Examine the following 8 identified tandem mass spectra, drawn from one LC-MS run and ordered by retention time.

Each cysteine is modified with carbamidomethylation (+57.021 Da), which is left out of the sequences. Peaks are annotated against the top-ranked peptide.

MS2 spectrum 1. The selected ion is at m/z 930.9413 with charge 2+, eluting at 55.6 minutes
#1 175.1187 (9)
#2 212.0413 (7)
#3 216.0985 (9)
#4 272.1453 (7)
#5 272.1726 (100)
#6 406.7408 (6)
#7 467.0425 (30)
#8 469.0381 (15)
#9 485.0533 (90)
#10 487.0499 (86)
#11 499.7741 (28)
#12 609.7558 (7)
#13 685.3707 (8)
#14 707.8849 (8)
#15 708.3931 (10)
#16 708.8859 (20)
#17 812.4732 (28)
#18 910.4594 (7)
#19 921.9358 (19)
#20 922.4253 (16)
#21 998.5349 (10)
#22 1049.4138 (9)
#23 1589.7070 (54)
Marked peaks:
  175.12 y1 +R
  272.17 y2 +P
  812.47 y7
  998.53 y9 +AD
  499.77 y9²⁺
  216.10 b2 +SQ
  1049.41 b10
  1589.71 b15
  921.94 p-H2O²⁺
  922.43 p-NH3²⁺
Interpretation: SQSQSTEDADLARAEPR
Probability correct: 90%

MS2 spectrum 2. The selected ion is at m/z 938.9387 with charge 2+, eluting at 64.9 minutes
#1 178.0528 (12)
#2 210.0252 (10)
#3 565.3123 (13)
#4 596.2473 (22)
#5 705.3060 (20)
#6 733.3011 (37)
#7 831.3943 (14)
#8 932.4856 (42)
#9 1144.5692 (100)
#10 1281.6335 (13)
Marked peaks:
  565.31 y5
  932.49 y9
  1144.57 y11 +PD
  1281.63 y12 +H
  831.39 y15²⁺ +HDQ
  596.25 b5
  733.30 b6 +H
  705.31 a6
Interpretation: SQHDQHPDAPAQAFATR
Probability correct: 90%

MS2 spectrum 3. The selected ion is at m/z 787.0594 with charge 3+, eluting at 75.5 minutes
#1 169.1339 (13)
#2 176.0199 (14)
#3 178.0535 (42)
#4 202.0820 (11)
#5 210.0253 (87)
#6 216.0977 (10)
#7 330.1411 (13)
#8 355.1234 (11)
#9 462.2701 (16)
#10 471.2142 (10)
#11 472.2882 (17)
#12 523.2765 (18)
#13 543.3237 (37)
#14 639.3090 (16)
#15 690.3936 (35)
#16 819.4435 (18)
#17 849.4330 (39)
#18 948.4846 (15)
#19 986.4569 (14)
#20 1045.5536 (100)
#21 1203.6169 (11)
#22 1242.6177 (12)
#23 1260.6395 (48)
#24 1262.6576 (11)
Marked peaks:
  849.43 y8
  948.48 y9 +V
  1045.55 y10 +P
  523.28 y10²⁺
  1203.62 y12 +GT
  1260.64 y13 +G
  471.21 b4
  986.46 b9
  1242.62 y13-H2O
  355.12 b3-NH3
  639.31 b6-H2O
  216.10 int. SQ
  330.14 int. SQN
Interpretation: QENVSVSQNIGGTPVTSQTGEVK
Probability correct: 90%

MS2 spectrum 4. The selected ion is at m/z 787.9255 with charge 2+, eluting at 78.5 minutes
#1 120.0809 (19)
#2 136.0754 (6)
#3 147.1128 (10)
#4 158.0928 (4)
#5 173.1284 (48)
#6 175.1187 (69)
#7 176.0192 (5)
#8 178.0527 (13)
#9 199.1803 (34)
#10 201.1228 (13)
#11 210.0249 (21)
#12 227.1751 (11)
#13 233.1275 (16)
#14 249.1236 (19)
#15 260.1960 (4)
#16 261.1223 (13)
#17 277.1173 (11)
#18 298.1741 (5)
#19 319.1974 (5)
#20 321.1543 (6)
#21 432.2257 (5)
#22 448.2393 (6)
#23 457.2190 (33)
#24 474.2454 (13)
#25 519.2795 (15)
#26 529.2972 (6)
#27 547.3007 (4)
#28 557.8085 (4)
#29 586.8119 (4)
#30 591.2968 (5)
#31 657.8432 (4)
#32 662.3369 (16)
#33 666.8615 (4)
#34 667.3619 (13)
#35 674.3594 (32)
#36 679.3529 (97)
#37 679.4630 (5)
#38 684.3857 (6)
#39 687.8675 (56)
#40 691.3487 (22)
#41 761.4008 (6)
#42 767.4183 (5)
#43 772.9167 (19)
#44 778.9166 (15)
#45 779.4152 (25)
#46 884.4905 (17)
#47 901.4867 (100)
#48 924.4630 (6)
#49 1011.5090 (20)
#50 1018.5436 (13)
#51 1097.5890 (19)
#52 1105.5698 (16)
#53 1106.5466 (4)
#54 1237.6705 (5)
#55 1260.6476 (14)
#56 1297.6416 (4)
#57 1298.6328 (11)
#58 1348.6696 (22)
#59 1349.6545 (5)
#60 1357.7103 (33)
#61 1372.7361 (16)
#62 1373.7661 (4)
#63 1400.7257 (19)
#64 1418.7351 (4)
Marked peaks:
  175.12 y1 +R
  691.35 y6
  901.49 y8 +PL
  529.30 y9²⁺ +R
  557.81 y10²⁺ +G
  687.87 y12²⁺ +PY
  201.12 b2 +SI
  298.17 b3 +P
  674.36 b6 +YGR
  884.49 b8 +PL
  1237.67 b12
  1400.73 b13 +Y
  158.09 y1-NH3
  321.15 y2-NH3
  1097.59 y10-NH3
  1260.65 y11-NH3
  1357.71 y12-NH3
  679.35 y12-NH3²⁺
  173.13 a2
  1372.74 a13
  778.92 p-H2O²⁺
  779.42 p-NH3²⁺
  233.13 int. PY-CO
  261.12 int. PY
  474.25 int. PYGR
  684.39 int. PYGRPL
  136.08 immonium Y
Interpretation: SIPYGRPLPGQAYR
Probability correct: 99%
Likely also present: LIDQSTQEIVETAK, 2+, precursor 787.92. Ions: y1 147.11, b2 227.18, y3 319.20, y4 448.24, y9 1018.54, y10 1105.57

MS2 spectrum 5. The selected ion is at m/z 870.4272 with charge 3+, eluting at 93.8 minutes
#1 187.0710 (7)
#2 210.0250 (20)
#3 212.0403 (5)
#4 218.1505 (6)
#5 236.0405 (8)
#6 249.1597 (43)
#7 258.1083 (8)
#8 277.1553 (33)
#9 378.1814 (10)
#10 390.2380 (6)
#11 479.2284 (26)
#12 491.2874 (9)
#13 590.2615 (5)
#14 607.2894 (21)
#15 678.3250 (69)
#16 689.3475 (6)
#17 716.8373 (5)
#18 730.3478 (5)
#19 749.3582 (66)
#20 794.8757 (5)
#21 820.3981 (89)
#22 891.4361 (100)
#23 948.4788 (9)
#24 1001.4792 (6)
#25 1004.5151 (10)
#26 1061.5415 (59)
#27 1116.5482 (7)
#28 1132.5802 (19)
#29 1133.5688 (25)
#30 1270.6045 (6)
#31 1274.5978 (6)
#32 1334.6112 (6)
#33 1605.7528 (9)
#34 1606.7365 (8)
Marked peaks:
  218.15 y2 +AK
  378.18 y3 +C
  479.23 y4 +T
  607.29 y5 +Q
  678.33 y6 +A
  749.36 y7 +A
  820.40 y8 +A
  891.44 y9 +A
  1004.52 y10 +L
  1061.54 y11 +G
  1132.58 y12 +A
  277.16 b2 +YL
  390.24 b3 +L
  491.29 b4 +T
  948.48 b9
  1133.57 b11 +NA
  1605.75 b17
  590.26 y5-NH3
  730.35 y16-NH3²⁺
  689.35 b6-NH3
  1274.60 b13-NH3
  249.16 a2
  187.07 int. GE
  258.11 int. GEA
Interpretation: YLLTNTGNANAGTGEAGLAAAAQTCAK
Probability correct: 99%

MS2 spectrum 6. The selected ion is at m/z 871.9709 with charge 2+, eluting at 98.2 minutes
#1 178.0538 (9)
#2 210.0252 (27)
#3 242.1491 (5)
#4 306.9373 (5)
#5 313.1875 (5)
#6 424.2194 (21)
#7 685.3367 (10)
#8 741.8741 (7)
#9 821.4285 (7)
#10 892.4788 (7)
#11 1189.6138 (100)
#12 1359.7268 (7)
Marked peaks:
  892.48 y8
  1189.61 y11 +PAE
  1359.73 y13 +GL
  242.15 b2 +QL
  313.19 b3 +A
  424.22 b5-NH3
Interpretation: QLAAGLPAEAPMAHLPR
Probability correct: 90%

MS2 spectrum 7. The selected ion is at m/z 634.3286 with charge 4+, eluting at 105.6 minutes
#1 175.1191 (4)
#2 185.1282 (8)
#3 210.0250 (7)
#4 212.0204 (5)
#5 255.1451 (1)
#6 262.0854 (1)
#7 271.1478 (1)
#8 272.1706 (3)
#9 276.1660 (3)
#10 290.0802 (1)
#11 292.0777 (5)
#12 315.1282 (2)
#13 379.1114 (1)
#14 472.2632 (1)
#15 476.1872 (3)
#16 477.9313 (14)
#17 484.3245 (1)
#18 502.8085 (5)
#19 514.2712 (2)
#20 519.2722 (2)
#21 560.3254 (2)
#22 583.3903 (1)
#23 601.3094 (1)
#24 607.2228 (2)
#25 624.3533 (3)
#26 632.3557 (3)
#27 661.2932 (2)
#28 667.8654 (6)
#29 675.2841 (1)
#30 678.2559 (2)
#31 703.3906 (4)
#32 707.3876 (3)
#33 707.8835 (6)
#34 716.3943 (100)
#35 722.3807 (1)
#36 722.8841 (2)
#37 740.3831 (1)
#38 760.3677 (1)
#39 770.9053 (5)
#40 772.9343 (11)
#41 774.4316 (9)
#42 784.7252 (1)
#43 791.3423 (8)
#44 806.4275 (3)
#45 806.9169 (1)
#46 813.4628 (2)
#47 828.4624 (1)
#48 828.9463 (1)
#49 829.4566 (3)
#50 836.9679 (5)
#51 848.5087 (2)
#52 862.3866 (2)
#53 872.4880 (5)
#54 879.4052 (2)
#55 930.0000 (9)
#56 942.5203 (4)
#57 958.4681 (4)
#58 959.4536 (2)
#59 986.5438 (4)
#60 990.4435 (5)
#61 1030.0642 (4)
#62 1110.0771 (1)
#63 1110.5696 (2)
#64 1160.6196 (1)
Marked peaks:
  175.12 y1 +R
  272.17 y2 +P
  484.32 y4 +IV
  583.39 y5 +V
  848.51 y7 +HQ
  502.81 y8²⁺ +R
  560.33 y9²⁺ +D
  624.35 y10²⁺ +Q
  667.87 y11²⁺ +S
  716.39 y12²⁺ +P
  477.93 y12³⁺
  772.93 y13²⁺ +I
  836.97 y14²⁺ +Q
  872.49 y15²⁺ +A
  930.00 y16²⁺ +D
  986.54 y17²⁺ +L
  1030.06 y18²⁺ +S
  1110.08 y19²⁺ +C
  740.38 y19³⁺
  185.13 b2 +LA
  791.34 b7
  862.39 b8 +A
  990.44 b9 +Q
  255.15 y2-NH3
  707.39 y12-H2O²⁺
  707.88 y12-NH3²⁺
  828.46 y14-NH3²⁺
  292.08 int. MC
  315.13 int. DAQ
  379.11 int. MCS
  1110.57 y19²⁺ iso1
Interpretation: LAMCSLDAQIPSQDRHQVIVPR
Probability correct: 99%

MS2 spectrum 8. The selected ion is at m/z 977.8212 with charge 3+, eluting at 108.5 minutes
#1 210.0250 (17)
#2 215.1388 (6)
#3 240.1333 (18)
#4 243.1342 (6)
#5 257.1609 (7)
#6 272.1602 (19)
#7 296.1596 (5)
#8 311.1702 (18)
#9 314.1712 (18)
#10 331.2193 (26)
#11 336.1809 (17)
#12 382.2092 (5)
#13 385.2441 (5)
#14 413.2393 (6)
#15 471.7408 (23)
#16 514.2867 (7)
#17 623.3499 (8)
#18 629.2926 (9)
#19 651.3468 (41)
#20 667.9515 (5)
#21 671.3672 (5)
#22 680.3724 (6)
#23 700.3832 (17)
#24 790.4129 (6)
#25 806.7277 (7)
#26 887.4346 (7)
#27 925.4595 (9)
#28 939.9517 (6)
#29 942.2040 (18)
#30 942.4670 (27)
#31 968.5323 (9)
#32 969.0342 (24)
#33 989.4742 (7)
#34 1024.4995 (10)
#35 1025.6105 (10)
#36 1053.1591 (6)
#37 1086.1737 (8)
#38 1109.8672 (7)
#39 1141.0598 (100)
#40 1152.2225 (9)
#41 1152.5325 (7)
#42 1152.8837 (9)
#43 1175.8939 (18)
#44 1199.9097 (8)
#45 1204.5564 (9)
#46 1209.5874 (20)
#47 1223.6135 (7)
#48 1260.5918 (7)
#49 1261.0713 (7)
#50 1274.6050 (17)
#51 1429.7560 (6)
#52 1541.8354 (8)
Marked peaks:
  331.22 y2 +RR
  671.37 y6
  336.18 y6²⁺
  942.47 y9 +AAE
  471.74 y9²⁺
  629.29 y12²⁺ +EAD
  1141.06 y23²⁺
  1209.59 y24²⁺ +H
  887.43 y26³⁺ +LE
  272.16 b3 +SAL
  385.24 b4 +L
  514.29 b5 +E
  651.35 b6 +H
  925.46 y9-NH3
  1541.84 b16-H2O
  623.35 a6
  215.14 int. LT
  243.13 int. LE
Interpretation: SALLEHPAVGEAAVLTDEADAAEPGADRR
Probability correct: 90%

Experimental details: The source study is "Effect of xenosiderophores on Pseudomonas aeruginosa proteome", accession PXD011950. Taxonomy: Pseudomonas aeruginosa PAO1. The sample: strain: PAO1; material: cell lysate; medium: iron-starvation medium. Enzymatic digestion was performed using trypsin. Instrument = Q Exactive.